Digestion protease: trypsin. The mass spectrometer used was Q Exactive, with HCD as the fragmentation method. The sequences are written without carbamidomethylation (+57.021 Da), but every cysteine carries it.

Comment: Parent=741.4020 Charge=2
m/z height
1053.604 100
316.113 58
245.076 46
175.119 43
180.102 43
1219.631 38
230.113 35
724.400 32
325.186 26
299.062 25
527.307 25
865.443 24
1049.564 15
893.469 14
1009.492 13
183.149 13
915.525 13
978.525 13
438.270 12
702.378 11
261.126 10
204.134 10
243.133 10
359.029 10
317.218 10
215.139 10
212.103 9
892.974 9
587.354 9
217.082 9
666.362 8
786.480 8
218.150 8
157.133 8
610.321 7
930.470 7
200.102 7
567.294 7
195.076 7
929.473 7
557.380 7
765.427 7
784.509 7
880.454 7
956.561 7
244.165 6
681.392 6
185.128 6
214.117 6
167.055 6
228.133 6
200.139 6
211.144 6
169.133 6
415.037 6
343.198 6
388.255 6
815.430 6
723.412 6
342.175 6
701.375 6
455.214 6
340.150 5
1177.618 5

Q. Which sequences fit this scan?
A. DEALPGDNIGVLLR - 99%

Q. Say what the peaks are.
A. y1 (175.119); a2 (217.082); b2 (245.076); b3 (316.113); y10^2+ (527.307); y5 (557.380); y7 (784.509); y9 (956.561); y10 (1053.604)

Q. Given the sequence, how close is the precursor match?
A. m/z (calc) = 741.4016; error = +0.6 ppm.

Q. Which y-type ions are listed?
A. y1, y5, y7, y9 and y10.

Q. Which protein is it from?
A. Elongation factor Tu (tufA, O66429), residues 277 to 290.

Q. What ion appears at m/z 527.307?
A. That peak, m/z 527.307, is y10^2+: the last 10 residues (PGDNIGVLLR), charge 2+.